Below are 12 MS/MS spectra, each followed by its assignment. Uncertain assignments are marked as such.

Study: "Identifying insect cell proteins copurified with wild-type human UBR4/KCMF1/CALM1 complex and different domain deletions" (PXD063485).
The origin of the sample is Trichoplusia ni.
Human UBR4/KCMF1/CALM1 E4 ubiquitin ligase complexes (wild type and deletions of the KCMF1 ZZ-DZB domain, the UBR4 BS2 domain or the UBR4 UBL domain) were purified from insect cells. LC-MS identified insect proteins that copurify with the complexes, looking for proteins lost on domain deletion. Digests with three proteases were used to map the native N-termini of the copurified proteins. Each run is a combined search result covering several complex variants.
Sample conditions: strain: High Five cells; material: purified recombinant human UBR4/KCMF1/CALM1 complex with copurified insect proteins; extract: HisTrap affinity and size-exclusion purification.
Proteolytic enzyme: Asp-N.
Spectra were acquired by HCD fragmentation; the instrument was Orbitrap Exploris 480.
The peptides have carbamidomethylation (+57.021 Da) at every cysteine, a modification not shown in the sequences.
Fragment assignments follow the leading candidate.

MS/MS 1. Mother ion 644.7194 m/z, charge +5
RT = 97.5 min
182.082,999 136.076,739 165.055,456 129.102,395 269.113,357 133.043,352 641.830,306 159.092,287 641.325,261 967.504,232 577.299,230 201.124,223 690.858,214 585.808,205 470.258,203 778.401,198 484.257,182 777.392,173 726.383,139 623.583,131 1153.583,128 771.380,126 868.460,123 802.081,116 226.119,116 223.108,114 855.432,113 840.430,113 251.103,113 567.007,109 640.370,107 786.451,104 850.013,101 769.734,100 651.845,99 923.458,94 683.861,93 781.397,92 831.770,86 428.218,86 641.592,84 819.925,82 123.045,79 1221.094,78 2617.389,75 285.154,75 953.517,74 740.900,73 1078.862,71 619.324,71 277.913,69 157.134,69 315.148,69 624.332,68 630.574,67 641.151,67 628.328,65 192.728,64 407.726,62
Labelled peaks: 182.08 is y1 +Y, 269.11 is y2 +S, 771.38 is b7, 967.50 is b9 +PV, 484.26 is b9++, 1153.58 is b10 +W, 577.30 is b10++, 641.33 is b11++ +Q, 690.86 is b12++ +V, 726.38 is b13++ +A, 923.46 is b16++ +WAH, 251.10 is y2-H2O, 201.12 is a2, 285.15 is GNL internal, 315.15 is WQ internal, 133.04 is imm C(cam), 136.08 is imm Y, 159.09 is imm W, 641.83 is b11++ iso1
Potential peptides:
- DLKGHYGPVWQVAWAHPKYGNLLASCSY as its M+2 isotope: 80%
- DLKGHYGPVWQVAWAHPKYGN(deam)LLASCSY as its M+1 isotope: 10%
Deamidation and a 13C precursor both add about 1 Da.
Protein match: Protein SEC13 homolog (LOC113505023, A0A7E5WRE9)

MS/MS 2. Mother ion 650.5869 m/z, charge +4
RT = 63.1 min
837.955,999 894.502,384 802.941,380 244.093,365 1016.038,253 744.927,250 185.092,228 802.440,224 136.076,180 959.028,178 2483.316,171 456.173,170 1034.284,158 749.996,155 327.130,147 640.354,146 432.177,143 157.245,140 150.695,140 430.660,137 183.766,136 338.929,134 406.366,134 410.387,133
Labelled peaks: 744.93 is y12++, 802.44 is y13++ +N(deam), 837.96 is y14++ +A, 894.50 is y15++ +I, 959.03 is y16++ +E, 1016.04 is y17++ +N, 327.13 is b3 +DPN, 456.17 is b4 +E, 185.09 is a2, 244.09 is NE internal, 802.94 is y13++ iso1
Potential peptides:
- DPNEINEIAN(deam)TNSRQNIRKMIK: 80%

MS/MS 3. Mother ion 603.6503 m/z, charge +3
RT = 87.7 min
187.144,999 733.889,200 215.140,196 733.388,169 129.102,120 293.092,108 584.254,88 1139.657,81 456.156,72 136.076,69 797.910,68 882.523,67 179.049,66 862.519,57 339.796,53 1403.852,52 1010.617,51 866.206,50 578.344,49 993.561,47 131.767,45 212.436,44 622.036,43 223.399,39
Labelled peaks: 179.05 is y1 +C, 293.09 is y2 +N, 456.16 is y3 +Y, 584.25 is y4 +K, 733.39 is y12++, 797.91 is y13++ +E, 215.14 is b2 +TI, 187.14 is a2, 136.08 is imm Y, 733.89 is y12++ iso1
Potential peptides:
- TIEPSLRILAMKYNC: 90%
Molecular formula: C79H133N21O23S2
Protein match: Ubiquitin-ribosomal protein eL40 fusion protein (LOC113497311, A0A7E5VWF0)

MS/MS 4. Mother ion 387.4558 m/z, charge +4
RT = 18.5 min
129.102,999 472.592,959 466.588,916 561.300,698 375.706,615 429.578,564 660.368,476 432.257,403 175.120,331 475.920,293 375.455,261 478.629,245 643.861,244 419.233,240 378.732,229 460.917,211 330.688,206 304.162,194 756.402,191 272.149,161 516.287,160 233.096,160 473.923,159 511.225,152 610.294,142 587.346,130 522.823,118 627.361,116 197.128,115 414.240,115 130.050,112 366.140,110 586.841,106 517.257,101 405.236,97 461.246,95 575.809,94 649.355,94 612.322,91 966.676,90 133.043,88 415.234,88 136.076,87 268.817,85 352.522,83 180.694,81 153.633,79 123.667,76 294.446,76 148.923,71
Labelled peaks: 175.12 is y1 +R, 304.16 is y2 +E, 432.26 is y3 +K, 561.30 is y4 +E, 660.37 is y5 +V, 330.69 is y5++, 586.84 is y9++, 643.86 is y10++ +N, 429.58 is y10+++, 472.59 is y11+++ +E, 415.23 is y3-NH3, 272.15 is y4-H2O++, 233.10 is a2, 587.35 is y9++ iso1
Potential peptides:
- MENERVKVEKER: 99%
Molecular formula: C63H111N21O22S
Protein match: Uncharacterized protein LOC113496134 (LOC113496134, A0A7E5VRY9)

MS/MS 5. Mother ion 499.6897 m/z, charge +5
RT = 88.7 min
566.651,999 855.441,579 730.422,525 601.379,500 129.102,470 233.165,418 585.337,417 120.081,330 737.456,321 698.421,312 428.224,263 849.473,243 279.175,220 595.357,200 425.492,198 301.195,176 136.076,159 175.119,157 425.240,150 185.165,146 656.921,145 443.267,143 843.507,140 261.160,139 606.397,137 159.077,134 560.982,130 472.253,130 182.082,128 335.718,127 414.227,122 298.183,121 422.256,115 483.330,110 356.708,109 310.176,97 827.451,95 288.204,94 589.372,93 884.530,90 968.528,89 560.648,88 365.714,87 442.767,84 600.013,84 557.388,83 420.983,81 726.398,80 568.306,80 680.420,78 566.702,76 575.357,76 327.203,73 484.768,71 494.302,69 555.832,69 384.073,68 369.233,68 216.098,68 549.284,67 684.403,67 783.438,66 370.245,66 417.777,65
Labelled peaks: 175.12 is y1 +R, 288.20 is y2 +L, 601.38 is y5 +GQK, 301.20 is y5++, 730.42 is y6 +E, 365.71 is y6++, 843.51 is y7 +I, 422.26 is y7++, 849.47 is y14++, 566.65 is y14+++, 216.10 is b2 +SQ, 472.25 is b4 +KQ, 585.34 is b5 +I, 698.42 is b6 +L, 356.71 is y6-H2O++, 568.31 is b5-NH3, 370.25 is KQI internal, 483.33 is KQIL internal, 595.36 is PIRLD internal, 726.40 is PIRLDM internal
Potential peptides:
- SQKQILVPIRLDMEIEGQKLR: 99%
Molecular formula: C109H192N32O32S
Protein match: SWI/SNF-related matrix-associated actin-dependent regulator of chromatin subfamily B member 1-A isoform X1 (LOC113503098, A0A7E5WKR5)

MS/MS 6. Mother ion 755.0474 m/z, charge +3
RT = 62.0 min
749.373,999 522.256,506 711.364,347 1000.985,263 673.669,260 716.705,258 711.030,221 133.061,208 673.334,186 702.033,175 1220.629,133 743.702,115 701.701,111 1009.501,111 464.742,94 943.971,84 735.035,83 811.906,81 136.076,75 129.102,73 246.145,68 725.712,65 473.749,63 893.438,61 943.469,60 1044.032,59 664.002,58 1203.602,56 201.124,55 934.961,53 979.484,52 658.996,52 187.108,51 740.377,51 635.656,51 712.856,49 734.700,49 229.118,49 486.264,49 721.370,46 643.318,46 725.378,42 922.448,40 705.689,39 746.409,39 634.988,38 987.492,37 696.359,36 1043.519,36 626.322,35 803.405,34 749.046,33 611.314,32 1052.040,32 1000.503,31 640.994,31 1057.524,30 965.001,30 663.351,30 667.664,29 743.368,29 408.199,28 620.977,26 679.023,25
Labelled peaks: 133.06 is y1 +N, 246.15 is y2 +L, 1220.63 is y10, 716.71 is y17+++, 229.12 is b2 +DI, 408.20 is b6++, 464.74 is b7++ +L, 522.26 is b8++ +D, 643.32 is b10++ +IE, 721.37 is b11++ +R, 1009.50 is b16++, 1203.60 is y10-NH3, 712.86 is b11-NH3++, 811.91 is b13-NH3++, 893.44 is b14-NH3++, 943.47 is b15-H2O++, 943.97 is b15-NH3++, 1000.99 is b16-NH3++, 1057.52 is b17-NH3++, 201.12 is a2, 749.05 is p-H2O+++, 749.37 is p-NH3+++, 136.08 is imm Y
Potential peptides:
- DICRRNLDIERPTYTNLN: 90%
Molecular formula: C94H155N31O32S

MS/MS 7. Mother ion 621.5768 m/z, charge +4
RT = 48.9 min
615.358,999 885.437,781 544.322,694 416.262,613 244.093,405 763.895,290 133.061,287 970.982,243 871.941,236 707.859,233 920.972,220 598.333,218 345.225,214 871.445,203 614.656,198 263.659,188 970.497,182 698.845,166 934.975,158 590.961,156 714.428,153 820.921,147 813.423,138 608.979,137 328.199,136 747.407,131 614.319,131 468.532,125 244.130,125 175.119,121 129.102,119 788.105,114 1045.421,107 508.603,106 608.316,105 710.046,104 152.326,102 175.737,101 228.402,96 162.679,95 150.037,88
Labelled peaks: 175.12 is y1 +R, 345.23 is y3 +VA, 416.26 is y4 +A, 544.32 is y5 +Q, 615.36 is y6 +A, 714.43 is y7 +V, 747.41 is y19+++, 244.09 is b2 +DQ, 763.90 is b12++, 820.92 is b13++ +N, 885.44 is b14++ +E, 934.98 is b15++ +V, 970.50 is b16++ +A, 328.20 is y3-NH3, 598.33 is y6-NH3
Potential peptides:
- DQLWAERRQKQSNEVAQAVAR: 90%
Molecular formula: C104H171N37O34
Protein match: Protein PRRC2C-like (LOC113493000, A0A7E5VE28)

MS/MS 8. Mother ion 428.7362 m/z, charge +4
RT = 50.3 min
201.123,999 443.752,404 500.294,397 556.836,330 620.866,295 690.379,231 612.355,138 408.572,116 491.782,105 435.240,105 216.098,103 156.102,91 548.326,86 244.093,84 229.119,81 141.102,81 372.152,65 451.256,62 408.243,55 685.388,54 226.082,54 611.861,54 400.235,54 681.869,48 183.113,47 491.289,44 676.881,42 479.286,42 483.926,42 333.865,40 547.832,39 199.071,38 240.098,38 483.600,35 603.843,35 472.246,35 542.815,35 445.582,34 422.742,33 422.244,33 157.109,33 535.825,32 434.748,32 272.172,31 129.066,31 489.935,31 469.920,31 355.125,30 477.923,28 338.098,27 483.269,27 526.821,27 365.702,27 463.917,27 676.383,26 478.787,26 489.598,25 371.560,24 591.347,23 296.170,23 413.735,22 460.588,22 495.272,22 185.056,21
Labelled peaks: 272.17 is y2 +PR, 400.24 is y7++, 443.75 is y8++ +S, 296.17 is y8+++, 500.29 is y9++ +L, 333.87 is y9+++, 556.84 is y10++ +L, 371.56 is y10+++, 620.87 is y11++ +Q, 685.39 is y12++ +E, 495.27 is y13+++ +N, 229.12 is b2 +DI, 157.11 is y1-H2O, 434.75 is y8-H2O++, 435.24 is y8-NH3++, 491.29 is y9-H2O++, 491.78 is y9-NH3++, 547.83 is y10-H2O++, 548.33 is y10-NH3++, 611.86 is y11-H2O++, 612.36 is y11-NH3++, 676.38 is y12-H2O++, 201.12 is a2, 129.07 is GA internal, 216.10 is SGA internal, 226.08 is NE-H2O internal, 244.09 is NE internal, 372.15 is NEQ internal, 676.88 is y12-H2O++ iso1
Potential peptides:
- DINEQLLSSGARRPR: 99%
Molecular formula: C70H122N26O24

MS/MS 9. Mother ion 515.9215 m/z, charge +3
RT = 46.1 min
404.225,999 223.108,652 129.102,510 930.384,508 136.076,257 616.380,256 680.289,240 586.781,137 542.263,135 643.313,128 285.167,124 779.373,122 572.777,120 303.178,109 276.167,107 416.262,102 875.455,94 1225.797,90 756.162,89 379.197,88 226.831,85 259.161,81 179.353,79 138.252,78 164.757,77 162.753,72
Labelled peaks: 276.17 is y2 +RT, 404.23 is y3 +Q, 259.16 is y4++ +L, 616.38 is y5 +V, 875.46 is y8 +SGD, 379.20 is b3 +SYK, 542.26 is b4 +Y, 930.38 is b8, 223.11 is a2, 285.17 is QR internal, 136.08 is imm Y
Potential peptides:
- SYKYESGDVLQRT: 99%
Molecular formula: C67H104N18O24
Protein match: Single-stranded DNA-binding protein, mitochondrial (LOC113508427, A0A7E5X262)

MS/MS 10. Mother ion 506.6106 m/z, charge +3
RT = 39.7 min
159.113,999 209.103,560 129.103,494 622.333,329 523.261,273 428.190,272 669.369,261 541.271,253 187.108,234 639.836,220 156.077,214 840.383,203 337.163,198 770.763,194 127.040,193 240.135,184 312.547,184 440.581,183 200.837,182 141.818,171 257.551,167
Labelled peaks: 428.19 is y4, 541.27 is y5 +I, 669.37 is y6 +K, 187.11 is b2 +SV, 523.26 is b5 +AHQ, 622.33 is b6 +V, 240.14 is b3-H2O, 159.11 is a2, 209.10 is AH internal, 337.16 is AHQ internal
Potential peptides:
- SVAHQVVQKISAHN: 90%
Molecular formula: C65H108N22O20
Protein match: phosphatidate phosphatase (LOC113496963, A0A7E5VVL8)

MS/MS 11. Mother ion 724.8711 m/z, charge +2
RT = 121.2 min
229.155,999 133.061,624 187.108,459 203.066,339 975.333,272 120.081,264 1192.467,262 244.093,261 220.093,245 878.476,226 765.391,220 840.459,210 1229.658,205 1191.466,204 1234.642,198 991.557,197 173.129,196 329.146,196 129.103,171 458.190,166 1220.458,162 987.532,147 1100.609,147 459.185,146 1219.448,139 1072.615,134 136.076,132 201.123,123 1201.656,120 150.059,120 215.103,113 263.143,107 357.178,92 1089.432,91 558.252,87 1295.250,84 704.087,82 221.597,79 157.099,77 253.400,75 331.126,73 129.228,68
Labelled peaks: 133.06 is y1 +N, 220.09 is y2 +S, 765.39 is y6, 878.48 is y7 +L, 991.56 is y8 +L, 1234.64 is y10 +NE, 215.10 is b2 +DV, 329.15 is b3 +N, 458.19 is b4 +E, 840.46 is b7 +LLR, 987.53 is b8 +F, 1100.61 is b9 +I, 1229.66 is b10 +E, 203.07 is y2-NH3, 331.13 is y3-H2O, 187.11 is a2, 1072.62 is a9, 1201.66 is a10, 244.09 is NE internal, 357.18 is NEL internal, 120.08 is imm F
Potential peptides:
- DVNELLRFIESN: 99%
Molecular formula: C63H101N17O22

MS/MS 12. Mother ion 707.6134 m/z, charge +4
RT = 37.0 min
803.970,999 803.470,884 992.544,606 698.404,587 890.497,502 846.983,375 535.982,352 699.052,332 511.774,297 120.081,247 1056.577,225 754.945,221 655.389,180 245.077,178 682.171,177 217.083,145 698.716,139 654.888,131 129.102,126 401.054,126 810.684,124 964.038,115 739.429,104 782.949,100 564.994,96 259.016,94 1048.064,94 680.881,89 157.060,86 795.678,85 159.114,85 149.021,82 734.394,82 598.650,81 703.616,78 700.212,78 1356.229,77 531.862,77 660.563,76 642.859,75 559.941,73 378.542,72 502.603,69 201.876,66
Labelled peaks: 654.89 is y11++, 698.40 is y12++ +S, 754.95 is y13++ +L, 803.47 is y14++ +P, 535.98 is y14+++, 846.98 is y15++ +S, 564.99 is y15+++, 890.50 is y16++ +S, 964.04 is y17++ +F, 992.54 is y18++ +G, 1056.58 is y19++ +Q, 245.08 is b2 +DE, 129.10 is y1-H2O, 1048.06 is y19-NH3++, 217.08 is a2, 120.08 is imm F, 655.39 is y11++ iso1, 803.97 is y14++ iso1
Potential peptides:
- DENGNSVQGFSSPLSGSSQHKKPRRK: 90%
Molecular formula: C117H191N41O41